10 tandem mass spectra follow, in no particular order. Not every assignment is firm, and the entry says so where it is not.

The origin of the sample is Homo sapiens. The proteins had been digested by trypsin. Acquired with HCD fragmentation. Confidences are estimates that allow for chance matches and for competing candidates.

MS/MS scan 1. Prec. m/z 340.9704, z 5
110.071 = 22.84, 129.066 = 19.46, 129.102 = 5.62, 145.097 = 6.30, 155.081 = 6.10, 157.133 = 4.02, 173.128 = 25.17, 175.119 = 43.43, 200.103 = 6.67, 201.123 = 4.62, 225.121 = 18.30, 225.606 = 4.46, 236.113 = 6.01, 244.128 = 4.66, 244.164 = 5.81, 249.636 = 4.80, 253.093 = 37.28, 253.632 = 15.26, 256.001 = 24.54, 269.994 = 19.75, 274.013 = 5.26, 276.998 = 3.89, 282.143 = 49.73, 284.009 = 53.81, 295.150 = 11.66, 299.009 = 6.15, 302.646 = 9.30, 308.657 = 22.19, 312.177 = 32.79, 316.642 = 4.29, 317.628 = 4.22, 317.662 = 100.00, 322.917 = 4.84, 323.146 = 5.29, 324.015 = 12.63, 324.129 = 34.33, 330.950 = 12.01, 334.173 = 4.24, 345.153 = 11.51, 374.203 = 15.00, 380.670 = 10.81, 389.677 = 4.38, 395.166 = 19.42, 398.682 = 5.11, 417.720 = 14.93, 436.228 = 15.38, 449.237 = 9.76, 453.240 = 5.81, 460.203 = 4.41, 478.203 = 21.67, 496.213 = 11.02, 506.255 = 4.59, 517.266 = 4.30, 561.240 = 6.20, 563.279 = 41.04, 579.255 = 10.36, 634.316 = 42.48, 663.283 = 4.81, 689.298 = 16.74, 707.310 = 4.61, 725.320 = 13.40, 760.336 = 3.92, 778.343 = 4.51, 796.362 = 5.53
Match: DHAATTAGAASLAGGHHR [99%]
Labelled peaks:
* 175.119 = y1 +R
* 312.177 = y2 +H
* 449.237 = y3 +H
* 225.121 = y3^2
* 506.255 = y4 +G
* 253.632 = y4^2
* 563.279 = y5 +G
* 282.143 = y5^2
* 634.316 = y6 +A
* 317.662 = y6^2
* 374.203 = y7^2 +L
* 417.720 = y8^2 +S
* 453.240 = y9^2 +A
* 517.266 = y11^2 +GA
* 436.228 = y14^3 +TTA
* 253.093 = b2 +DH
* 324.129 = b3 +A
* 395.166 = b4 +A
* 496.213 = b5 +T
* 725.320 = b8 +TAG
* 796.362 = b9 +A
* 398.682 = b9^2
* 295.150 = y2-NH3
* 478.203 = b5-H2O
* 579.255 = b6-H2O
* 707.310 = b8-H2O
* 778.343 = b9-H2O
* 389.677 = b9-H2O^2
* 129.066 = internal AG
* 173.128 = internal SL-CO
* 200.103 = internal AGA
* 201.123 = internal SL
* 244.128 = internal AAT
* 323.146 = internal AGGH
* 110.071 = H immonium

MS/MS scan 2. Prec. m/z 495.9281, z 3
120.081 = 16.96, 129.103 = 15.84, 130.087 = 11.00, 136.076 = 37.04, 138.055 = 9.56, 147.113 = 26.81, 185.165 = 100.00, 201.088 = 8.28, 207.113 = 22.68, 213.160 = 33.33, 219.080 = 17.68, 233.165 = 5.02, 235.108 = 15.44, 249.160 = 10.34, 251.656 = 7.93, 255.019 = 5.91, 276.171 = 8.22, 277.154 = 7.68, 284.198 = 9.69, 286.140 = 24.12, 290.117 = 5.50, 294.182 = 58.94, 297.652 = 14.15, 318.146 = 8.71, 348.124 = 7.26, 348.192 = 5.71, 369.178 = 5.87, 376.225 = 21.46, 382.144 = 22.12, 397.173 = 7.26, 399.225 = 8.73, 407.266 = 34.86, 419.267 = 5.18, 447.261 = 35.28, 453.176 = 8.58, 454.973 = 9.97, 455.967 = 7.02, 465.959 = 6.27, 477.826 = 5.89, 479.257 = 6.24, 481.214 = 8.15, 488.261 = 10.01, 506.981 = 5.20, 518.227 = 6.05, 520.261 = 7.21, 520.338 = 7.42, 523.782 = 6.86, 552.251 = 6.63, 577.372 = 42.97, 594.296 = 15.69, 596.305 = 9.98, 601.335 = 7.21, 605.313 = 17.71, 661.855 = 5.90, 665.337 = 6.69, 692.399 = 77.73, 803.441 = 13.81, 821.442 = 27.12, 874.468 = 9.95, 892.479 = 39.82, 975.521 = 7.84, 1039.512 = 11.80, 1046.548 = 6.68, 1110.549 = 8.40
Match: VIYAM[Oxidation]AEDGLLFK [99%]
Labelled peaks:
* 147.113 = y1 +K
* 294.182 = y2 +F
* 407.266 = y3 +L
* 577.372 = y5 +GL
* 692.399 = y6 +D
* 821.442 = y7 +E
* 892.479 = y8 +A
* 1039.512 = y9 +M[Oxidation]
* 520.261 = y9^2
* 1110.549 = y10 +A
* 213.160 = b2 +VI
* 376.225 = b3 +Y
* 447.261 = b4 +A
* 594.296 = b5 +M[Oxidation]
* 665.337 = b6 +A
* 129.103 = y1-H2O
* 130.087 = y1-NH3
* 276.171 = y2-H2O
* 277.154 = y2-NH3
* 874.468 = y8-H2O
* 975.521 = y9-CH4SO
* 488.261 = y9-CH4SO^2
* 1046.548 = y10-CH4SO
* 601.335 = b6-CH4SO
* 185.165 = a2
* 419.267 = a4
* 201.088 = internal AE
* 207.113 = internal YA-CO
* 219.080 = internal AM[Oxidation]
* 235.108 = internal YA
* 284.198 = internal GLL
* 286.140 = internal DGL
* 290.117 = internal AM[Oxidation]A
* 348.124 = internal M[Oxidation]AE
* 348.192 = internal IYA
* 382.144 = internal YAM[Oxidation]
* 399.225 = internal DGLL
* 120.081 = F immonium
* 136.076 = Y immonium

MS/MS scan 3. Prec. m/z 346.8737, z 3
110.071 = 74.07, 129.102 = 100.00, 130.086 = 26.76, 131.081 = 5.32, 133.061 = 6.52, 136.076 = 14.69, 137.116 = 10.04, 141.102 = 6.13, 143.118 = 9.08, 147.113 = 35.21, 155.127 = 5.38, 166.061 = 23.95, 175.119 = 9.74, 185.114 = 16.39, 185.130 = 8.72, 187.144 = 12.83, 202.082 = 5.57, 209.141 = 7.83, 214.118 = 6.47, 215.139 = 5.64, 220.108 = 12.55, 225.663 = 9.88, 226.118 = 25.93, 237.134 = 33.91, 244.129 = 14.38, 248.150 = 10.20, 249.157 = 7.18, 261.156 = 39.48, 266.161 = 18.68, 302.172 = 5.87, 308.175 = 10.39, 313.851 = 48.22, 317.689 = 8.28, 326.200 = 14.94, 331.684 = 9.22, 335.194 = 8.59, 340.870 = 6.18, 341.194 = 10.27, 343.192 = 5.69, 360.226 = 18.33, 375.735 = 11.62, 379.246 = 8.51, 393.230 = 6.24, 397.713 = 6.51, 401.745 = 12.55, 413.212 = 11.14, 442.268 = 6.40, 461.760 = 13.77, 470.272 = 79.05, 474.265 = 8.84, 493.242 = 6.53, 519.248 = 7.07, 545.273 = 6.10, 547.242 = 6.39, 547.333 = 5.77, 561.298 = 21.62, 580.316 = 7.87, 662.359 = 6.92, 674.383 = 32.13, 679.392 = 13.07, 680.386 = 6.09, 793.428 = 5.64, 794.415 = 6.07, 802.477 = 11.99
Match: VHKISNVNK [99%]
Labelled peaks:
* 147.113 = y1 +K
* 261.156 = y2 +N
* 131.081 = y2^2
* 360.226 = y3 +V
* 474.265 = y4 +N
* 561.298 = y5 +S
* 674.383 = y6 +I
* 802.477 = y7 +K
* 401.745 = y7^2
* 470.272 = y8^2 +H
* 313.851 = y8^3
* 237.134 = b2 +VH
* 679.392 = b6
* 129.102 = y1-H2O
* 130.086 = y1-NH3
* 244.129 = y2-NH3
* 393.230 = y7-NH3^2
* 461.760 = y8-NH3^2
* 547.333 = b5-H2O
* 662.359 = b6-NH3
* 331.684 = b6-NH3^2
* 209.141 = a2
* 340.870 = p-H2O^3
* 341.194 = p-NH3^3
* 202.082 = internal SN
* 214.118 = internal NV
* 266.161 = internal HK
* 379.246 = internal HKI
* 110.071 = H immonium

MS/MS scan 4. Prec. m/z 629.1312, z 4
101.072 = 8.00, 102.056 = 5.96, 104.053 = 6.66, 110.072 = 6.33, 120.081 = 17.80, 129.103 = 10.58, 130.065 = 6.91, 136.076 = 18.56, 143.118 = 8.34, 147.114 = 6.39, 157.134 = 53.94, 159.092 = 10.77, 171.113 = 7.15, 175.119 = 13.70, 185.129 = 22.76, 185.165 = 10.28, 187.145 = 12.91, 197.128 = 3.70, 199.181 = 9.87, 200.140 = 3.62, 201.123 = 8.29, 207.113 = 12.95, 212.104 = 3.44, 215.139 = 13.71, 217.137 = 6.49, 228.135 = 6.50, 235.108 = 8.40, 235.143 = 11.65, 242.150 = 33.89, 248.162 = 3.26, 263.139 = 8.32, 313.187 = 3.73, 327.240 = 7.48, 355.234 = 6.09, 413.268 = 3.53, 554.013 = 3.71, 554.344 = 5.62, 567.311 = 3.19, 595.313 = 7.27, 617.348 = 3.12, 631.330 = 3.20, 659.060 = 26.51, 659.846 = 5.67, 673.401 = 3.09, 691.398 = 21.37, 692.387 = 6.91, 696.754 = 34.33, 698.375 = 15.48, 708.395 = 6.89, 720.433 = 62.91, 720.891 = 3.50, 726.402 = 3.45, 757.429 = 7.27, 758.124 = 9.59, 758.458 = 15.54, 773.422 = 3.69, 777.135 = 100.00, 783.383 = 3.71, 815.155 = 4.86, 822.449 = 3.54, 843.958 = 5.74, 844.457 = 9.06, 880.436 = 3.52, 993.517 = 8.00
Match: ALGLAISLDRPHTVLTVIQAIRR [90%]
Labelled peaks:
* 175.119 = y1 +R
* 215.139 = y5^3
* 554.013 = y14^3
* 659.060 = y17^3 +SLD
* 696.754 = y18^3 +I
* 720.433 = y19^3 +A
* 758.124 = y20^3 +L
* 777.135 = y21^3 +G
* 185.129 = b2 +AL
* 242.150 = b3 +G
* 355.234 = b4 +L
* 157.134 = a2
* 327.240 = a4
* 143.118 = internal LG-CO
* 171.113 = internal LG
* 201.123 = internal IS
* 313.187 = internal IQA
* 101.072 = Q immonium
* 110.072 = H immonium
* 554.344 = y14^3 13C
* 758.458 = y20^3 13C

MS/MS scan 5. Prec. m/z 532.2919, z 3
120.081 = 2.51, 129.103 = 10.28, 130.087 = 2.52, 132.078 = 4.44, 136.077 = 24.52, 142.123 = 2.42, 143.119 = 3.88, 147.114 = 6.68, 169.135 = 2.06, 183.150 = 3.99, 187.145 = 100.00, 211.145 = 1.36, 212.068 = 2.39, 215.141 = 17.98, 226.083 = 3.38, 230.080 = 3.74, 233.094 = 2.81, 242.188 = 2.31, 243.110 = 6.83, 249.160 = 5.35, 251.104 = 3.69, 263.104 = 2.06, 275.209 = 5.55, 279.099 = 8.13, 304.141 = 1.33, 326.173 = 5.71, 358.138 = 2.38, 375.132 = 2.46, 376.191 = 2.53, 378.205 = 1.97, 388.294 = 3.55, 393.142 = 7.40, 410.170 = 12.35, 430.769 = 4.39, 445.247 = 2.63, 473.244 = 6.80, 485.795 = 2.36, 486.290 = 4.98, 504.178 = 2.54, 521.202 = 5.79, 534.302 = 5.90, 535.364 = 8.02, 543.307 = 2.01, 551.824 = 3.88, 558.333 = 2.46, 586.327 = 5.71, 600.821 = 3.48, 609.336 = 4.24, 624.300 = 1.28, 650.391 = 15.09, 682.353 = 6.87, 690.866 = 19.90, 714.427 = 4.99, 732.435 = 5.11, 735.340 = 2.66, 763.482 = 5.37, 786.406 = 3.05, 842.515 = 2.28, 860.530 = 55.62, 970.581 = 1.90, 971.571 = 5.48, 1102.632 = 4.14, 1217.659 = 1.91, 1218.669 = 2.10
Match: TLYN[Deamidated]NQPIDFLKK [98%]
Labelled peaks:
* 147.114 = y1 +K
* 275.209 = y2 +K
* 388.294 = y3 +L
* 535.364 = y4 +F
* 650.391 = y5 +D
* 763.482 = y6 +I
* 860.530 = y7 +P
* 430.769 = y7^2
* 1102.632 = y9 +NQ
* 551.824 = y9^2
* 1217.659 = y10 +N[Deamidated]
* 609.336 = y10^2
* 690.866 = y11^2 +Y
* 215.141 = b2 +TL
* 378.205 = b3 +Y
* 735.340 = b6 +N[Deamidated]NQ
* 129.103 = y1-H2O
* 130.087 = y1-NH3
* 842.515 = y7-H2O
* 970.581 = y8-H2O
* 971.571 = y8-NH3
* 485.795 = y8-H2O^2
* 486.290 = y8-NH3^2
* 543.307 = y9-NH3^2
* 600.821 = y10-NH3^2
* 682.353 = y11-NH3^2
* 187.145 = a2
* 183.150 = internal PI-CO
* 211.145 = internal PI
* 230.080 = internal N[Deamidated]N
* 242.188 = internal LK
* 243.110 = internal NQ
* 251.104 = internal YN[Deamidated]-CO
* 263.104 = internal DF
* 279.099 = internal YN[Deamidated]
* 326.173 = internal PID
* 358.138 = internal N[Deamidated]NQ
* 376.191 = internal IDF
* 393.142 = internal YN[Deamidated]N
* 473.244 = internal PIDF
* 521.202 = internal YN[Deamidated]NQ
* 586.327 = internal PIDFL
* 714.427 = internal PIDFLK
* 120.081 = F immonium
* 136.077 = Y immonium
* 1218.669 = y10 13C

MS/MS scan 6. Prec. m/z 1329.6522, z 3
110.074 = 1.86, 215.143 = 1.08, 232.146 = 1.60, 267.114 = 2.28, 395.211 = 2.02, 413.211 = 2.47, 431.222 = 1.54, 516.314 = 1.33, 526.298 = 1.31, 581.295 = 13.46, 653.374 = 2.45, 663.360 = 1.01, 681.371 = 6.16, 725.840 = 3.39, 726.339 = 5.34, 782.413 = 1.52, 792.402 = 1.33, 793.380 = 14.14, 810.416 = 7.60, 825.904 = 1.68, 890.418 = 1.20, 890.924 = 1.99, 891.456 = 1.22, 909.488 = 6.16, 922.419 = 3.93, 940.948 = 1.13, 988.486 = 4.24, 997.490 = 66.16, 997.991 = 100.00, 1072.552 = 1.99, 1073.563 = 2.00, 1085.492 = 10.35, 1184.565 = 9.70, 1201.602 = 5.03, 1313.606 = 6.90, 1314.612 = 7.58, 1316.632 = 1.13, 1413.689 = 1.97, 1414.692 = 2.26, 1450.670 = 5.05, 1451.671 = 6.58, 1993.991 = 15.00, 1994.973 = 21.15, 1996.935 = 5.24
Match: ELRGYLAAIKGM[Oxidation]QEASMKLTESLHEVYEPDWYGR [40%]; ELRGYLAAIKGMQEASM[Oxidation]KLTESLHEVYEPDWYGR [15%]
The doubt is over which residue is modified.
Labelled peaks (first sequence):
* 232.146 = y2 +GR
* 395.211 = y3 +Y
* 581.295 = y4 +W
* 793.380 = y6 +PD
* 922.419 = y7 +E
* 1085.492 = y8 +Y
* 1184.565 = y9 +V
* 1313.606 = y10 +E
* 1450.670 = y11 +H
* 725.840 = y11^2
* 825.904 = y13^2 +SL
* 890.418 = y14^2 +E
* 940.948 = y15^2 +T
* 1993.991 = y16 +L
* 997.490 = y16^2
* 988.486 = y16-H2O^2
* 215.143 = a2
* 110.074 = H immonium
* 726.339 = y11^2 13C
* 890.924 = y14^2 13C
* 997.991 = y16^2 13C
* 1314.612 = y10 13C
* 1451.671 = y11 13C

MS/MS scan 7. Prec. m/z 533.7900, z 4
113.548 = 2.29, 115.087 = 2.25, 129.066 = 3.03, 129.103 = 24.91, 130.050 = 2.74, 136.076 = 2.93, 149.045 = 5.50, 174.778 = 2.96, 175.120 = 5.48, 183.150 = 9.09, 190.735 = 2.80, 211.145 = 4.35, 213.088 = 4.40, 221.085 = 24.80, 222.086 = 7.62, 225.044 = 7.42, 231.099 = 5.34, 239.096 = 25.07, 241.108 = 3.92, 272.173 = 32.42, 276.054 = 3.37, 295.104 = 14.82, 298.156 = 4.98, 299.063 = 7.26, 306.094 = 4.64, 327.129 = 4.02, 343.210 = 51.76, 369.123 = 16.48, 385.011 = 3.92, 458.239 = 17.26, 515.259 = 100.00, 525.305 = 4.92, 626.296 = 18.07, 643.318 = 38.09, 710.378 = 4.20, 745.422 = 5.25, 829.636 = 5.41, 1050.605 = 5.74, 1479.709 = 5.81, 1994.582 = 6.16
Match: KWLEKNHIPITEQGDAPR [90%]
Labelled peaks:
* 175.120 = y1 +R
* 272.173 = y2 +P
* 343.210 = y3 +A
* 458.239 = y4 +D
* 515.259 = y5 +G
* 643.318 = y6 +Q
* 525.305 = b8^2
* 745.422 = b12^2
* 626.296 = y6-NH3
* 298.156 = b2-NH3
* 183.150 = internal IP-CO
* 211.145 = internal IP
* 213.088 = internal TE-H2O
* 231.099 = internal TE

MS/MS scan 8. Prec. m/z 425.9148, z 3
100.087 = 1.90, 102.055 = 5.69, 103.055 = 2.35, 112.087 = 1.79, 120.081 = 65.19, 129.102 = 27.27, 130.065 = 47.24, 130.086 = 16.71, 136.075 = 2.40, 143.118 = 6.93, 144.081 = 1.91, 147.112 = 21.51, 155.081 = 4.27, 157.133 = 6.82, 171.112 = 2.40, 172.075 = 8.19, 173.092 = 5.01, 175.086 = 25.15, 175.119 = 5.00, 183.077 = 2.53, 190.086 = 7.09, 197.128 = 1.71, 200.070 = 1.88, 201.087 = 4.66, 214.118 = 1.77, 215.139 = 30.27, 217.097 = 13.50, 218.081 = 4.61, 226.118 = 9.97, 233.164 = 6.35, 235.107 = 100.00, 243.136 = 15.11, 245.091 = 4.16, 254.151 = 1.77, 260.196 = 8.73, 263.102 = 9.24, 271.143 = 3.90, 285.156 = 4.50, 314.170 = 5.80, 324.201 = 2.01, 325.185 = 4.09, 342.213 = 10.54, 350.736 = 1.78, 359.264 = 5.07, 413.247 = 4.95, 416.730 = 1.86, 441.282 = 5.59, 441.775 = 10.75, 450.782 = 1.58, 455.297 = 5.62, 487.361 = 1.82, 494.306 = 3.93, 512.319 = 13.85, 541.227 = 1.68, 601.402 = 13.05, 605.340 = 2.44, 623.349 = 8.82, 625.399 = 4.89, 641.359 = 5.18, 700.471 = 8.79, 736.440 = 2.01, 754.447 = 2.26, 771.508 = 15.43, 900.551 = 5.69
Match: DFLEAVNKVIK [99%]
Labelled peaks:
* 147.112 = y1 +K
* 260.196 = y2 +I
* 359.264 = y3 +V
* 487.361 = y4 +K
* 601.402 = y5 +N
* 700.471 = y6 +V
* 350.736 = y6^2
* 771.508 = y7 +A
* 900.551 = y8 +E
* 450.782 = y8^2
* 263.102 = b2 +DF
* 129.102 = y1-H2O
* 130.086 = y1-NH3
* 441.775 = y8-H2O^2
* 245.091 = b2-H2O
* 235.107 = a2
* 143.118 = internal AV-CO
* 171.112 = internal AV
* 173.092 = internal EA-CO
* 183.077 = internal EA-H2O
* 201.087 = internal EA
* 214.118 = internal VN
* 215.139 = internal LE-CO
* 243.136 = internal LE
* 285.156 = internal AVN
* 314.170 = internal LEA
* 342.213 = internal VNK
* 413.247 = internal AVNK
* 441.282 = internal VNKV
* 455.297 = internal NKVI
* 102.055 = E immonium
* 120.081 = F immonium

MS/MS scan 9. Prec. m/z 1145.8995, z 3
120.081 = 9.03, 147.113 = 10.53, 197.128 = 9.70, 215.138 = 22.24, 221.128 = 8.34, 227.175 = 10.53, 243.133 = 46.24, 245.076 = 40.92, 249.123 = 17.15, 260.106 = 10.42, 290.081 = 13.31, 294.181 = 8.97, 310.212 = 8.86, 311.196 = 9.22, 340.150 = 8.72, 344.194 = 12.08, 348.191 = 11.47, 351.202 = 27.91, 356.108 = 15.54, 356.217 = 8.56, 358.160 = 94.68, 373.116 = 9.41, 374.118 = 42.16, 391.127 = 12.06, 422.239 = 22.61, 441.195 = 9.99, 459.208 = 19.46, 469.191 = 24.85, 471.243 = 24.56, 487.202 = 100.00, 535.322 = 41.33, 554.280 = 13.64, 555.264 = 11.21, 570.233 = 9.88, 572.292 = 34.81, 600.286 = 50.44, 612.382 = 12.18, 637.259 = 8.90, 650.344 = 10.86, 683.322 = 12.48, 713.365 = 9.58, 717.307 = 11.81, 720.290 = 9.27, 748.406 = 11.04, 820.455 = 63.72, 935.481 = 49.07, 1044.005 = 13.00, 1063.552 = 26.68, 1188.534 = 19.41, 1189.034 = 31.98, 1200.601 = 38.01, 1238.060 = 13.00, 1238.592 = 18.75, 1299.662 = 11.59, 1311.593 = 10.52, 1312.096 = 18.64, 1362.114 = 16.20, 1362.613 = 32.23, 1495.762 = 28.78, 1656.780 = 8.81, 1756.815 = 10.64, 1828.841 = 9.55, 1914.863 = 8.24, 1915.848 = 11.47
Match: IEDELITFVC[Carbamidomethyl]ETASATC[Carbamidomethyl]PVVHKDGIDLAGFK [90%]
Labelled peaks:
* 147.113 = y1 +K
* 294.181 = y2 +F
* 351.202 = y3 +G
* 422.239 = y4 +A
* 535.322 = y5 +L
* 650.344 = y6 +D
* 820.455 = y8 +GI
* 935.481 = y9 +D
* 243.133 = b2 +IE
* 358.160 = b3 +D
* 487.202 = b4 +E
* 600.286 = b5 +L
* 713.365 = b6 +I
* 340.150 = b3-H2O
* 469.191 = b4-H2O
* 215.138 = a2
* 459.208 = a4
* 572.292 = a5
* 197.128 = internal PV
* 221.128 = internal TF-CO
* 227.175 = internal LI
* 245.076 = internal ED
* 249.123 = internal TF
* 260.106 = internal VC[Carbamidomethyl]
* 290.081 = internal C[Carbamidomethyl]E
* 348.191 = internal TFV
* 356.108 = internal EDE-H2O
* 356.217 = internal ELI
* 373.116 = internal C[Carbamidomethyl]ET-H2O
* 374.118 = internal EDE
* 391.127 = internal C[Carbamidomethyl]ET
* 471.243 = internal DELI
* 120.081 = F immonium

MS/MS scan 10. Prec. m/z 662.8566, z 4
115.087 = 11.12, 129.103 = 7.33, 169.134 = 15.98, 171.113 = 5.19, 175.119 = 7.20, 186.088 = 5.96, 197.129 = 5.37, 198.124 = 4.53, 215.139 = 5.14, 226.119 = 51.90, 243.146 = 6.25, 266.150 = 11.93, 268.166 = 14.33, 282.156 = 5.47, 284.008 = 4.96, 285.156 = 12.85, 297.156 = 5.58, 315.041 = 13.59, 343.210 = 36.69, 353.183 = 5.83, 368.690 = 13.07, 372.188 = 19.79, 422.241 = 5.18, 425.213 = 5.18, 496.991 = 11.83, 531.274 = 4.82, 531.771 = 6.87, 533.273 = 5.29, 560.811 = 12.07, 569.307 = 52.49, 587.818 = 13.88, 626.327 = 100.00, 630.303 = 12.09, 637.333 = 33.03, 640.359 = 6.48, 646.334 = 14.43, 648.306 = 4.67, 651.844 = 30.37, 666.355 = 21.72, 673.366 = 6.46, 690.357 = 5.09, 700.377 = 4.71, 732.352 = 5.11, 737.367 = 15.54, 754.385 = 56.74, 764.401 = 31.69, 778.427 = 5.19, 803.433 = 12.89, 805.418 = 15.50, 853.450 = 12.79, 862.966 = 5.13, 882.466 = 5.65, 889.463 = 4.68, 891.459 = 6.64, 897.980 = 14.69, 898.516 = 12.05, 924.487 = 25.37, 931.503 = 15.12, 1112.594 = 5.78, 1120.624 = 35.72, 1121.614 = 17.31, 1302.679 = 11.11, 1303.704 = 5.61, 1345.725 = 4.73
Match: NKEPPAPAQQLQPQPVAVQGPEPAR via the M+1 peak [90%]
Labelled peaks:
* 175.119 = y1 +R
* 343.210 = y3 +PA
* 569.307 = y5 +PE
* 285.156 = y5^2
* 626.327 = y6 +G
* 754.385 = y7 +Q
* 853.450 = y8 +V
* 924.487 = y9 +A
* 1120.624 = y11 +PV
* 560.811 = y11^2
* 1345.725 = y13 +PQ
* 673.366 = y13^2
* 243.146 = b2 +NK
* 372.188 = b3 +E
* 637.333 = b6 +PPA
* 805.418 = b8 +PA
* 531.274 = b10^2 +QQ
* 587.818 = b11^2 +L
* 1302.679 = b12 +Q
* 651.844 = b12^2
* 700.377 = b13^2 +P
* 764.401 = b14^2 +Q
* 897.980 = b17^2 +PVA
* 737.367 = y7-NH3
* 368.690 = y7-H2O^2
* 226.119 = b2-NH3
* 889.463 = b17-NH3^2
* 169.134 = internal PV-CO
* 171.113 = internal VA
* 186.088 = internal QG
* 197.129 = internal PV
* 266.150 = internal PPA
* 268.166 = internal PVA
* 297.156 = internal PAQ
* 422.241 = internal PQPV
* 425.213 = internal PAQQ
* 666.355 = internal PAQQLQ
* 531.771 = b10^2 13C